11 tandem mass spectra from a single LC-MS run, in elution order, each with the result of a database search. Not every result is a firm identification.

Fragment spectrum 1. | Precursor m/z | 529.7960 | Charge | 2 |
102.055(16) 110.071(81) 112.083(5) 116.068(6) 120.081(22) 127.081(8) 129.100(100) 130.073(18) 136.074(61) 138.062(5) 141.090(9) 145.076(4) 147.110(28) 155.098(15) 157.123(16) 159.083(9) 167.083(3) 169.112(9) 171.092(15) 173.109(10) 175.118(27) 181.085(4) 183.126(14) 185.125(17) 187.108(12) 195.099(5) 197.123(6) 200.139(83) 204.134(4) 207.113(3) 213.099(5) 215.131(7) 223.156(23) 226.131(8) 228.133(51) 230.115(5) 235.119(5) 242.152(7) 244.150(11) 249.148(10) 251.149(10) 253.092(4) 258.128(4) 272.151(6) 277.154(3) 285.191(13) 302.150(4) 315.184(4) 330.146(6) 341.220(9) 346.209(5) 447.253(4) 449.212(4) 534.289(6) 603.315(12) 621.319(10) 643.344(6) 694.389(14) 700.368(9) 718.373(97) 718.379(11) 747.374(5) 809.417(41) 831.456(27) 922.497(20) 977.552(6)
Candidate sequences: {"NIIPSSTGAAK": "high, 99%"}
Monoisotopic mass: 1057.5768 Da; Mass error: +0.6 ppm; Termini: one end was not made by the enzyme
Ions assigned: 718.373 = y8, 200.139 = a2, 228.133 = b2, 147.110 = y1, 831.456 = y9, 603.315 = y7-H2O, 621.319 = y7, 700.368 = y8-H2O, 341.220 = b3, 215.131 = y5-H2O²⁺, 534.289 = y6, 346.209 = y4, 230.115 = TGA internal, 447.253 = y5

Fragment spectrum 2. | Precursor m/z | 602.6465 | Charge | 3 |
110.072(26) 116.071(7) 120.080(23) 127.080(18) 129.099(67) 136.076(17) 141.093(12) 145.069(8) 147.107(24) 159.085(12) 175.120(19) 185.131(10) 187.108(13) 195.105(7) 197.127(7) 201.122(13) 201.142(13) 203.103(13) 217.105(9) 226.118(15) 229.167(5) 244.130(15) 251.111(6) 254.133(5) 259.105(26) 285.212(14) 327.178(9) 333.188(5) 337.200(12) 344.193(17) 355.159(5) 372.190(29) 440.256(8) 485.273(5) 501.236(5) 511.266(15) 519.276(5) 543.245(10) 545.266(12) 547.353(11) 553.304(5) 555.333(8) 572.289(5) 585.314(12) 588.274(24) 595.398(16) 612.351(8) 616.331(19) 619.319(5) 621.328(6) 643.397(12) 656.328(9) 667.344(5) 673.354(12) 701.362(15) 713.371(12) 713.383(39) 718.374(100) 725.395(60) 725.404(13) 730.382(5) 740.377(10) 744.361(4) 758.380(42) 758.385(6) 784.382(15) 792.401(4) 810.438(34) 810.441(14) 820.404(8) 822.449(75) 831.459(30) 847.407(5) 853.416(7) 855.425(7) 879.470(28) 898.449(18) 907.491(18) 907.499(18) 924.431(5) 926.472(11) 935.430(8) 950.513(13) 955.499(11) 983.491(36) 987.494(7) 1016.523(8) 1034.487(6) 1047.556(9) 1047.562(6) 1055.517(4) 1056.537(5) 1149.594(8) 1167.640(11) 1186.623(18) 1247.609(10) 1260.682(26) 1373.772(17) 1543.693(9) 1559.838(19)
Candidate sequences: {"APTASDLQNPPPPPSSTK isolated at M+1": "fairly high, 90%"}
Monoisotopic mass: 1803.9003 Da
Ions assigned: 713.383 = y7, 810.438 = y8, 616.331 = y6, 907.491 = y9, 511.266 = y10²⁺, 784.382 = b8, 203.103 = y4-NH3²⁺, 543.245 = b6, 656.328 = b7, 1149.594 = y11, 116.071 = y2-NH3²⁺, 519.276 = y5

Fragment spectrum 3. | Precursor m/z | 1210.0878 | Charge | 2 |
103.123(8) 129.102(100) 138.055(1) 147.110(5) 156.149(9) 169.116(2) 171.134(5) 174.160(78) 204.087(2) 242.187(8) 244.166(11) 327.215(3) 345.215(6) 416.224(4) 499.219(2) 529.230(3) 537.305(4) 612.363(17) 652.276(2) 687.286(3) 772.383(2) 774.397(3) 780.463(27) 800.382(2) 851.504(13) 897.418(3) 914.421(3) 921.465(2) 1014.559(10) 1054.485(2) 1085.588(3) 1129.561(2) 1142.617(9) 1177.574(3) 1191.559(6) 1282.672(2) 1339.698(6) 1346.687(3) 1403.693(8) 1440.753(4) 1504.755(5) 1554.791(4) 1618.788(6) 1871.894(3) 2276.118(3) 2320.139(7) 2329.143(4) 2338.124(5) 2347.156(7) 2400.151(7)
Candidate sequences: {"IGENDTGLNTGGM[Oxidation]GAYAPAPVATPK isolated at M+1": "high, 99%"}
Monoisotopic mass: 2417.1533 Da
Ions assigned: 129.102 = y1-H2O, 780.463 = y8, 612.363 = y6, 851.504 = y9, 244.166 = y2, 1014.559 = y10, 1142.617 = y12, 1403.693 = y15, 1339.698 = y15-CH4SO, 1618.788 = y17, 345.215 = y3, 147.110 = y1, 1504.755 = y16, 1440.753 = y16-CH4SO, 1554.791 = y17-CH4SO, 537.305 = PAPVAT internal, 687.286 = b7, 1346.687 = y14, 914.421 = b9, 1085.588 = y11, 529.230 = b5, 800.382 = b8, 1282.672 = y14-CH4SO, 772.383 = a8, 1054.485 = b11-H2O

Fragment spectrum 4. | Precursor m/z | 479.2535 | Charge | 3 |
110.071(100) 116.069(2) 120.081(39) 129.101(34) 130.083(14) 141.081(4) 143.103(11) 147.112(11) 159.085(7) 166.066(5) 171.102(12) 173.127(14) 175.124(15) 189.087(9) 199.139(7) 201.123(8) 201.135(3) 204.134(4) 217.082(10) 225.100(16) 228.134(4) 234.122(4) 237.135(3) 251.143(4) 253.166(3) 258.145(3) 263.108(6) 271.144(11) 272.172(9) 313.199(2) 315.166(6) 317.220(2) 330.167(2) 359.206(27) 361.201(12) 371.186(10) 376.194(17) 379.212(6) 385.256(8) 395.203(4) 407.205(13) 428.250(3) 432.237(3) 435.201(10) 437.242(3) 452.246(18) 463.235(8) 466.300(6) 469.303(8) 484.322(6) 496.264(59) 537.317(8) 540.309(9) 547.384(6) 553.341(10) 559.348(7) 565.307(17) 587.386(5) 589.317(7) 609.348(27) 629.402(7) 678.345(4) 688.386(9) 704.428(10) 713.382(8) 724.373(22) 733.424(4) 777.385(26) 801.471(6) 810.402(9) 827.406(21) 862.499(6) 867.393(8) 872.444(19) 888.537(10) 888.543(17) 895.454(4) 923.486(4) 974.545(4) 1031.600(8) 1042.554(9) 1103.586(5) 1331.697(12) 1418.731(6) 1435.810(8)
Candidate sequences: {"HSGLGLFDIHSPR": "high, 99%"}
Monoisotopic mass: 1434.7368 Da; Mass error: +1.3 ppm; Termini: one end was not made by the enzyme
Ions assigned: 110.071 = Imm-H, 496.264 = y4, 120.081 = Imm-F, 609.348 = y5, 359.206 = y3, 724.373 = y6, 827.406 = b8, 565.307 = b6, 225.100 = b2, 171.102 = y3-H2O²⁺, 272.172 = y2, 537.317 = a6, 315.166 = SGLG internal, 228.134 = GLG internal, 395.203 = b4, 258.145 = SGL internal

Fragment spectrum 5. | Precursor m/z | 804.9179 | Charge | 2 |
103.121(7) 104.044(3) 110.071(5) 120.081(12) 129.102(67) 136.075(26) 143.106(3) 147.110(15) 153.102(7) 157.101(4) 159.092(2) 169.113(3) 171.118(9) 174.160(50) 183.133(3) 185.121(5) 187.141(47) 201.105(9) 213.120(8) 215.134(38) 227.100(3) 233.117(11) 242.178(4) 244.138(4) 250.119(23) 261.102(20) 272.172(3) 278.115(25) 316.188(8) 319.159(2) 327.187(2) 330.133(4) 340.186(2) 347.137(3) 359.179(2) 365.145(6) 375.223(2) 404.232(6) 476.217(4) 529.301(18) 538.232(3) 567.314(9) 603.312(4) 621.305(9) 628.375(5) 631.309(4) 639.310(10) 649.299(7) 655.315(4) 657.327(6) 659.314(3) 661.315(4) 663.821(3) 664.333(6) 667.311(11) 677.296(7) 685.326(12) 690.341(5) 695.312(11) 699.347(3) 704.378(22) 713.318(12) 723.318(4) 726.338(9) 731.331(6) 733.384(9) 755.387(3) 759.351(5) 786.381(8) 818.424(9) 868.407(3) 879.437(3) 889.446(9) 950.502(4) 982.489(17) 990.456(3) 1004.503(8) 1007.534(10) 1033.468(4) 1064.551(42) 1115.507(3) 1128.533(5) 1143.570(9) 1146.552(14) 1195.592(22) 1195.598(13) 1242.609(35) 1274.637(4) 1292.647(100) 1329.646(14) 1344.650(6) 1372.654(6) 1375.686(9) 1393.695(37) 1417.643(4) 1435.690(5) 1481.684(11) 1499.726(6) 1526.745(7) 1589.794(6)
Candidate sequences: {"TITPMGGFVHYGSIK isolated at M+1": "high, 99%"}
Monoisotopic mass: 1606.8177 Da
Ions assigned: 1292.647 = y12, 129.102 = y1-H2O, 187.141 = a2, 1064.551 = y10, 1393.695 = y13, 136.075 = Imm-Y, 704.378 = y6, 1195.592 = y11, 147.110 = y1, 120.081 = Imm-F, 1007.534 = y9, 1375.686 = y13-H2O, 567.314 = y5, 316.188 = b3, 110.071 = Imm-H, 631.309 = b12²⁺, 950.502 = y8, 1274.637 = y12-H2O

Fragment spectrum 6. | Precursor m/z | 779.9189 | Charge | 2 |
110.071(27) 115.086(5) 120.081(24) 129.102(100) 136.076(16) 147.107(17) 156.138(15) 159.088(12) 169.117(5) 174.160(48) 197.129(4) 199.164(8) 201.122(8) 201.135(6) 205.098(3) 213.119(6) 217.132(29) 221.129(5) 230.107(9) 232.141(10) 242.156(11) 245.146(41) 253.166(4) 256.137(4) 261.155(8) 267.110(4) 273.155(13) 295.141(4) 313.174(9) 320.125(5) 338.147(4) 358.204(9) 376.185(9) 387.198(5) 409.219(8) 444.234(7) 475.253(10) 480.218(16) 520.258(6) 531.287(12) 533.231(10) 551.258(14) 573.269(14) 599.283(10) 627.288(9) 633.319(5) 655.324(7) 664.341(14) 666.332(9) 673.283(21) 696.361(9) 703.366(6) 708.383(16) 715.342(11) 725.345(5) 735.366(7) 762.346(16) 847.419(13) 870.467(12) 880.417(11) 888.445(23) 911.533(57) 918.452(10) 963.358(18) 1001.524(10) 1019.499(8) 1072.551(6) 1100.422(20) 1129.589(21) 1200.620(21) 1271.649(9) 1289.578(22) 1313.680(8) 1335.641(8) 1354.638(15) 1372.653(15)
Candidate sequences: {"MIIAGAIGQEVVDNK isolated at M+1": "fairly high, 90%"}
Monoisotopic mass: 1556.8232 Da
Ions assigned: 129.102 = y1-H2O, 888.445 = y8, 1129.589 = y11, 1200.620 = y12, 1001.524 = y9, 475.253 = y4, 376.185 = y3, 1313.680 = y13, 261.155 = y2, 1072.551 = y10, 703.366 = y6

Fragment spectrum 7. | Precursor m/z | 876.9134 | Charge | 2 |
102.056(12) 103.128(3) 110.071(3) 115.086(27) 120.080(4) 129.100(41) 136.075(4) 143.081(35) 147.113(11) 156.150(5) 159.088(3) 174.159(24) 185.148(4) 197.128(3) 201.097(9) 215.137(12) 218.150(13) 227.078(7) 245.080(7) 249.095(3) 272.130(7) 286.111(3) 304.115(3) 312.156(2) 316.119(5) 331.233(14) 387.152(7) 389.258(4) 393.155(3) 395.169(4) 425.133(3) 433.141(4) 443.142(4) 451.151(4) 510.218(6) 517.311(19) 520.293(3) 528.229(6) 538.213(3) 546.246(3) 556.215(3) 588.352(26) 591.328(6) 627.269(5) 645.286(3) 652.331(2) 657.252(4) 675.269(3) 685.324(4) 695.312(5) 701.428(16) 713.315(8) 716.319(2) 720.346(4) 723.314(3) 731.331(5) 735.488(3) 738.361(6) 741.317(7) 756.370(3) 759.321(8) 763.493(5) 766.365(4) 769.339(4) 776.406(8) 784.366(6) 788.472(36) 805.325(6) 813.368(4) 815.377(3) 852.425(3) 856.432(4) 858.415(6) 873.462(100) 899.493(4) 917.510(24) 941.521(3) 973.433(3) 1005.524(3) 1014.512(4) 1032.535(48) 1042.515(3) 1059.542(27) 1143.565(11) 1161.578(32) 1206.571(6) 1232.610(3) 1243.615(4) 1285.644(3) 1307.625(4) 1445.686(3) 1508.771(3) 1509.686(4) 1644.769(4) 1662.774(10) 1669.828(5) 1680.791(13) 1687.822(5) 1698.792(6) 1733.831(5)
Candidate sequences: {"EISDTM[Oxidation]WPGQAMTLR isolated at M+1": "high, 99%"}
Monoisotopic mass: 1750.8018 Da
Ions assigned: 873.462 = y8, 1059.542 = y9, 215.137 = a2, 102.056 = a1, 776.406 = y7, 1206.571 = y10, 528.229 = b5-H2O, 591.328 = y5, 856.432 = y8-NH3, 389.258 = y3, 1307.625 = y11, 1509.686 = y13, 451.151 = SDTM[Oxidation] internal, 1445.686 = y13-CH4SO, 1042.515 = y9-NH3, 520.293 = y4, 546.246 = b5, 675.269 = b6-H2O, 304.115 = SDT internal, 312.156 = b3-H2O

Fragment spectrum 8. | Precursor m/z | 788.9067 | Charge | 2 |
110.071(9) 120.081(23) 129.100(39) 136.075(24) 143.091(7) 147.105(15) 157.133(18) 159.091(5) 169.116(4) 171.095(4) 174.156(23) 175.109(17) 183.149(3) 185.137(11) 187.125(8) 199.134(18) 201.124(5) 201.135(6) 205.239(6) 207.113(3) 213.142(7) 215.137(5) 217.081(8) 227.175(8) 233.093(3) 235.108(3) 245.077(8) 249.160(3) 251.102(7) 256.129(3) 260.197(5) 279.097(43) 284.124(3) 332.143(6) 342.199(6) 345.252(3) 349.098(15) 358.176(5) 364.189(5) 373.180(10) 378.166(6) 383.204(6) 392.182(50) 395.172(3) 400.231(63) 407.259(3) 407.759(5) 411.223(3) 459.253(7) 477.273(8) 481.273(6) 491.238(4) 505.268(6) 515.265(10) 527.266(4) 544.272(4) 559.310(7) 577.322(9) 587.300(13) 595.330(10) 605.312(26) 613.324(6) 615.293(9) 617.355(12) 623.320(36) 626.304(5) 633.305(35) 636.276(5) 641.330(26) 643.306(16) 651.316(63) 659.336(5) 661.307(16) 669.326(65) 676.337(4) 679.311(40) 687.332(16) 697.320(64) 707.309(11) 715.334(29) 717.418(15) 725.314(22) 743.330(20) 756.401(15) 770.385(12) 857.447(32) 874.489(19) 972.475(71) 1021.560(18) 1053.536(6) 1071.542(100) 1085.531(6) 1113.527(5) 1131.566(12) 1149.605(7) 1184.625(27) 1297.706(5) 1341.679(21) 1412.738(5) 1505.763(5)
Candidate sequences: {"YDLIVDTLQDPQR isolated at M+1": "high, 99%"}
Monoisotopic mass: 1574.7940 Da
Ions assigned: 1071.542 = y9, 972.475 = y8, 400.231 = y3, 392.182 = b3, 279.097 = b2, 857.447 = y7, 1184.625 = y10, 136.075 = Imm-Y, 756.401 = y6, 477.273 = a4, 251.102 = a2, 1053.536 = y9-H2O, 505.268 = b4, 383.204 = y3-NH3, 1297.706 = y11, 1412.738 = y12, 364.189 = a3, 527.266 = y9-H2O²⁺

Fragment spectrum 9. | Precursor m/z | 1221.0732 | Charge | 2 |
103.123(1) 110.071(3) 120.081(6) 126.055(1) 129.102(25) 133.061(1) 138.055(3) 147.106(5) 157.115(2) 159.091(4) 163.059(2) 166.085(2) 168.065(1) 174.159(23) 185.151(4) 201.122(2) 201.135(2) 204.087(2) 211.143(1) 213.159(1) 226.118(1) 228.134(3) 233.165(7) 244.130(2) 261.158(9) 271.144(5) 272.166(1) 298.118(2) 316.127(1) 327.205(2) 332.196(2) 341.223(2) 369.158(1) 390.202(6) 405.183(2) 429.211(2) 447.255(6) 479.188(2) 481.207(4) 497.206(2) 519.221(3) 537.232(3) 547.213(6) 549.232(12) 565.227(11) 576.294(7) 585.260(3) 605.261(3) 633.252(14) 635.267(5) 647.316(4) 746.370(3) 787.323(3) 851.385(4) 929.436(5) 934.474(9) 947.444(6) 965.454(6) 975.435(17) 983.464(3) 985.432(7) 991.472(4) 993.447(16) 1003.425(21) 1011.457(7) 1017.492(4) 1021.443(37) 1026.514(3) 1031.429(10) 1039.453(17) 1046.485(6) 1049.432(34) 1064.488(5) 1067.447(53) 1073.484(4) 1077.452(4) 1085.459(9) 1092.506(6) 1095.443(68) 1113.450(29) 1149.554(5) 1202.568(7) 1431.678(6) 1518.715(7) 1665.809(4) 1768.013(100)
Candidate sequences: {"FIEWAQFSGNYYGTTVESVNK isolated at M+1": "medium, 80%"}
Ions assigned: 129.102 = y1-H2O, 934.474 = y9, 261.158 = b2, 1518.715 = y14, 233.165 = a2, 576.294 = y5, 120.081 = Imm-F, 1431.678 = y13, 390.202 = b3, 447.255 = y4, 647.316 = b5, 159.091 = Imm-W, 991.472 = b8-H2O, 244.130 = y2-NH3

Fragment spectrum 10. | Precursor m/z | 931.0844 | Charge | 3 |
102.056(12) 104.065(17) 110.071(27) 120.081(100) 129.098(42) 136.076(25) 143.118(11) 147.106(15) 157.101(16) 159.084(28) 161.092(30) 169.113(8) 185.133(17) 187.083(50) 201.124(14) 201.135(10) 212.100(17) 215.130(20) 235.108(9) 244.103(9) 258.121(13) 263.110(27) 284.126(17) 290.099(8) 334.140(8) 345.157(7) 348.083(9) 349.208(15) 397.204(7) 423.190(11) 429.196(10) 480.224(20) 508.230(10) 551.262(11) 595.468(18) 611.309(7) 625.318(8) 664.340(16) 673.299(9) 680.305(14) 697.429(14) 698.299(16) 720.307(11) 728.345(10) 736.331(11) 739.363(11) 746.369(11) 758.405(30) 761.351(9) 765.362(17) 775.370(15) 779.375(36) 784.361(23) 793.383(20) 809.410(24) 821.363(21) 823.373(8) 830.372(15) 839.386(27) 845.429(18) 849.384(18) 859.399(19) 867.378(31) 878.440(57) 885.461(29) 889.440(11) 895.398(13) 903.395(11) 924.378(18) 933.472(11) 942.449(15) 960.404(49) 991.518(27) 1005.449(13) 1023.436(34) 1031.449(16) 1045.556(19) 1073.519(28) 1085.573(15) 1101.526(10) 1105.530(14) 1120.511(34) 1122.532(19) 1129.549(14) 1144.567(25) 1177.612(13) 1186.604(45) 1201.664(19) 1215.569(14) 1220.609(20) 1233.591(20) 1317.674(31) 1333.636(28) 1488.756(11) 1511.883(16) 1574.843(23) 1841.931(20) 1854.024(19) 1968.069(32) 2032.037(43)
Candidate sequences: {"GVMGYTEDAVVSSDFLGDTHSSIFDAA": "fairly high, 90%"}
Monoisotopic mass: 2790.2331 Da; Mass error: -0.6 ppm; Termini: one end was not made by the enzyme
Ions assigned: 120.081 = Imm-F, 1120.511 = y11, 1023.436 = b10, 161.092 = y2, 110.071 = Imm-H, 136.076 = Imm-Y, 1233.591 = y12, 1122.532 = b11, 924.378 = b9, 1215.569 = y12-H2O, 1005.449 = b10-H2O, 102.056 = Imm-E, 720.307 = b7-H2O, 423.190 = y4, 508.230 = b5, 345.157 = b4

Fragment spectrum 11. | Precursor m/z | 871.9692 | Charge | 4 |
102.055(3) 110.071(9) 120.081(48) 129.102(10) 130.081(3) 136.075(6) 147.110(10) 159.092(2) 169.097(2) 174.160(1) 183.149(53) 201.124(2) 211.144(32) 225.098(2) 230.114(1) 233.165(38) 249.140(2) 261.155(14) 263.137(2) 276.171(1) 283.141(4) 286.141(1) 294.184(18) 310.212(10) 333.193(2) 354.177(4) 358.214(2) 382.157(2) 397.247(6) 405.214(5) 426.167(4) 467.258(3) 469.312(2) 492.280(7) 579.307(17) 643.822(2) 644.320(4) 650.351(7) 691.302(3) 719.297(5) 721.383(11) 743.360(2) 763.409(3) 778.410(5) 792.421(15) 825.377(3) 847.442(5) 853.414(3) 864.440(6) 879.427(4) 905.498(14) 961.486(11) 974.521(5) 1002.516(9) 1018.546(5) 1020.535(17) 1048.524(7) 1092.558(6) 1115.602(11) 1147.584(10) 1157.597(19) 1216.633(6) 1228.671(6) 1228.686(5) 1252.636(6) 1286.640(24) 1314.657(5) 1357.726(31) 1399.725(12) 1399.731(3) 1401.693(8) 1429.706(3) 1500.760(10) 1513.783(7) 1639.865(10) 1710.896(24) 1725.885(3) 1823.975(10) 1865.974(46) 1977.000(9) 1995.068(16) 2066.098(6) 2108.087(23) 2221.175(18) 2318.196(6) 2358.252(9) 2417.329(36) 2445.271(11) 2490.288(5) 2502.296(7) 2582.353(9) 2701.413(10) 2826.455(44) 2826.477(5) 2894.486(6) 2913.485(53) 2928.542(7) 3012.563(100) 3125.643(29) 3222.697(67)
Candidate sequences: {"FLPIVSPFHSHLLEPANALIEHDLAAAGVEFK isolated at M+2": "high, 99%"}
Monoisotopic mass: 3481.8398 Da
Ions assigned: 3012.563 = y28, 3222.697 = y30, 2913.485 = y27, 183.149 = LP-CO internal, 120.081 = Imm-F, 1865.974 = y18, 2826.455 = y26, 233.165 = a2, 211.144 = LP internal, 1357.726 = b12-H2O, 3125.643 = y29, 1286.640 = y12, 2108.087 = y20, 1157.597 = y11, 2221.175 = y21, 294.184 = y2, 1020.535 = y10, 579.307 = y5, 792.421 = y8, 905.498 = y9, 261.155 = b2, 1399.725 = y13, 2445.271 = y23, 721.383 = y7, 129.102 = y1-H2O, 310.212 = PIV internal, 2582.353 = y24, 2358.252 = y22, 1977.000 = y19-H2O, 1002.516 = y10-H2O, 110.071 = Imm-H, 650.351 = y6, 2066.098 = b19-H2O, 397.247 = PIVS internal, 405.214 = y3-H2O, 354.177 = PANA internal, 283.141 = PAN internal, 644.320 = y12²⁺+i, 102.055 = Imm-E, 467.258 = PANAL internal, 643.822 = y12²⁺, 225.098 = HS internal, 358.214 = b3, 169.097 = PA internal, 286.141 = GVE internal, 276.171 = y2-H2O

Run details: The enzyme used for digestion was trypsin.